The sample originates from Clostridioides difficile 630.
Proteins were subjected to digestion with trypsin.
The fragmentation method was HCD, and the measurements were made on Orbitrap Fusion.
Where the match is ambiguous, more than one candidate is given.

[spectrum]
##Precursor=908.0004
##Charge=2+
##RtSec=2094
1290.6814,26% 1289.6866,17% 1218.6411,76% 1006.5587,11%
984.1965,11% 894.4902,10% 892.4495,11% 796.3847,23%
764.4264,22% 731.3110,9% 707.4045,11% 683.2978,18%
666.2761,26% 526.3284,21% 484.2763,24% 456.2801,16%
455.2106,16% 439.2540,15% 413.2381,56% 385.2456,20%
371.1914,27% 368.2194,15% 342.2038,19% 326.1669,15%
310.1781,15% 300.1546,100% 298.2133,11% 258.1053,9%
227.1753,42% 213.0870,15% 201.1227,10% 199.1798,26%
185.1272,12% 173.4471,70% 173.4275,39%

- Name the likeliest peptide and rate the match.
  ADILLAPDIEGGNILYK
Match probability: 0.99

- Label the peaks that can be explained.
  y2 at 310.18, y6 at 707.40, y7 at 764.43, y9 at 1006.56, y11 at 1218.64, y12 at 1289.69, b3 at 300.15, b4 at 413.24, b5 at 526.33, a4 at 385.25, internal LLA at 298.21, internal DIL at 342.20, y12+i at 1290.68

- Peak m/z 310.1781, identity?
  m/z 310.1781, ion y2, the last 2 residues (YK), charge 1+.